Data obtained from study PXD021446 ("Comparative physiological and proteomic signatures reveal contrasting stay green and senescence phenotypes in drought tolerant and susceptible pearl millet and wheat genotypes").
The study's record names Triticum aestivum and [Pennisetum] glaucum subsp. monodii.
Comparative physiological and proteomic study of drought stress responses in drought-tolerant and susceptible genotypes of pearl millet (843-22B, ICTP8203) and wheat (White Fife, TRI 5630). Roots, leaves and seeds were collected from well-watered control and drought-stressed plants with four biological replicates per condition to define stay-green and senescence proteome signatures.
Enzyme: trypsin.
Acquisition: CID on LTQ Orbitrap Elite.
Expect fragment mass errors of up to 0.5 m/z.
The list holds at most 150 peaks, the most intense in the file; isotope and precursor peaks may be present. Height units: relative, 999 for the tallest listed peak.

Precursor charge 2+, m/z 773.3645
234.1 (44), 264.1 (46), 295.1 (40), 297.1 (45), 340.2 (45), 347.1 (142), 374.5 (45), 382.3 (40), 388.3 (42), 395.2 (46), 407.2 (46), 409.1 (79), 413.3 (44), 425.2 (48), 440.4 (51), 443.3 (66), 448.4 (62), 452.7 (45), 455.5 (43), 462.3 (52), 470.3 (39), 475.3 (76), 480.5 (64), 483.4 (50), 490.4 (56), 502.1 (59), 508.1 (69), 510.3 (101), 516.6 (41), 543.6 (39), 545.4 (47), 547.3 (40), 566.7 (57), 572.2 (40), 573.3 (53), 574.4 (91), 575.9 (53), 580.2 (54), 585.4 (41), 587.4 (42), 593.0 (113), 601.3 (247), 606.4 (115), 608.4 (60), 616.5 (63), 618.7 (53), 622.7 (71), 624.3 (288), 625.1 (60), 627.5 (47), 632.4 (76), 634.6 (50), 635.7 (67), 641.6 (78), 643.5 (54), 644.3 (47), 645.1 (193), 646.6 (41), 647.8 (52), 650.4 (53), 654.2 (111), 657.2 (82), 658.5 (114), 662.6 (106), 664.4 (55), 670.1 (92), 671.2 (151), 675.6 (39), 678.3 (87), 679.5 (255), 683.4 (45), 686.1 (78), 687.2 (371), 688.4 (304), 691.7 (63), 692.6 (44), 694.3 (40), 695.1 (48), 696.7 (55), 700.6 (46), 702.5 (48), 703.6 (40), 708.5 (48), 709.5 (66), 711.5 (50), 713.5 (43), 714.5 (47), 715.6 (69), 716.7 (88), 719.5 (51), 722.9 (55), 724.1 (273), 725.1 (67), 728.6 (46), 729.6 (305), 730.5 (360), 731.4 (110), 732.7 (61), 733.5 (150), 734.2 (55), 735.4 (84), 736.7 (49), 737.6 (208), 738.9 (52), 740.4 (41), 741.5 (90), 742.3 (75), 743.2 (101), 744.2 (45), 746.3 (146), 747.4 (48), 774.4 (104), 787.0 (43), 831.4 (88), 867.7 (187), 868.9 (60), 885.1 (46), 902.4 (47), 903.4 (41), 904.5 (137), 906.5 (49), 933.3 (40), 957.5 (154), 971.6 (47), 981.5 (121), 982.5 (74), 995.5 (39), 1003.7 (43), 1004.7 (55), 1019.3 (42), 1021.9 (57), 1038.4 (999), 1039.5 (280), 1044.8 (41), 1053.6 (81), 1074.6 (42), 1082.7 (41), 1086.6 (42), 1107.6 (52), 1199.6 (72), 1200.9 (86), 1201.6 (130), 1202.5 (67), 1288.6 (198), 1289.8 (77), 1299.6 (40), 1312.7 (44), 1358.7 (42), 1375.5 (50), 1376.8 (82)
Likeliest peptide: VASSYGNNENYLSK
Chance of being right: 0.99
Also possible: none
Modifications: none; Theoretical neutral mass: 1544.7107 Da; Intensity explained: 24%; Cleavages seen: 8 of 13; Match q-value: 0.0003; Neutral mass: 1544.714 Da
Peak identities: 234.1 -> y2 | 510.3 -> y4 | 547.3 -> b6-H2O | 601.3 -> y10++ | 606.4 -> y5-H2O | 624.3 -> y5 | 688.4 -> y12++ | 735.4 -> y6-H2O | 981.5 -> y8 | 982.5 -> y8 iso1 | 1038.4 -> y9 | 1039.5 -> y9 iso1 | 1201.6 -> y10 | 1202.5 -> y10 iso1 | 1288.6 -> y11 | 1375.5 -> y12